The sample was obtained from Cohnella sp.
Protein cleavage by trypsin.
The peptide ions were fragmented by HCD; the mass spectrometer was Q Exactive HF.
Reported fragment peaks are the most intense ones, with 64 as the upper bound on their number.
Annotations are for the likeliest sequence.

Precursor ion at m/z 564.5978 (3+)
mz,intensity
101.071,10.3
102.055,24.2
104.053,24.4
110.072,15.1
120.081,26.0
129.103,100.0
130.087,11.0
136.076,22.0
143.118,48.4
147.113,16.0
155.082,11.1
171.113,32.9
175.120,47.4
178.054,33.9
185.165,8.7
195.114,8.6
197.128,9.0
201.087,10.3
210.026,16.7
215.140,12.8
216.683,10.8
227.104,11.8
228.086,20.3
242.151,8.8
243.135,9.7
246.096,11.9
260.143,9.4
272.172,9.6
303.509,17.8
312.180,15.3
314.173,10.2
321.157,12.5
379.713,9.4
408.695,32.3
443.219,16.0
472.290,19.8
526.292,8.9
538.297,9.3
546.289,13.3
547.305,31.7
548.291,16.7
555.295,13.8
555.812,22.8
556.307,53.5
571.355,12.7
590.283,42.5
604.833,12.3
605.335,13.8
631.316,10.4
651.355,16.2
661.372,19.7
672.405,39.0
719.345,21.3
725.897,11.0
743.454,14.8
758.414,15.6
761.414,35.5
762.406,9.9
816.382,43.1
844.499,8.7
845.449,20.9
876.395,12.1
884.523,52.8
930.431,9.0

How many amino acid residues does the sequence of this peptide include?
A total of 13 residues.

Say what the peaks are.
175.120 is y1 +R, 312.180 is y2 +H, 443.219 is y3 +M, 590.283 is y4 +F, 816.382 is y6 +PE, 408.695 is y6++, 930.431 is y7 +N, 260.143 is b2 +MK, 631.316 is b5 +ELE, 876.395 is b7 +MN, 102.055 is imm. E, 104.053 is imm. M, 110.072 is imm. H, 120.081 is imm. F

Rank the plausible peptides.
MKELEMNPEFMHR (confidence 99%)

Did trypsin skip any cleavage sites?
1 (after K2).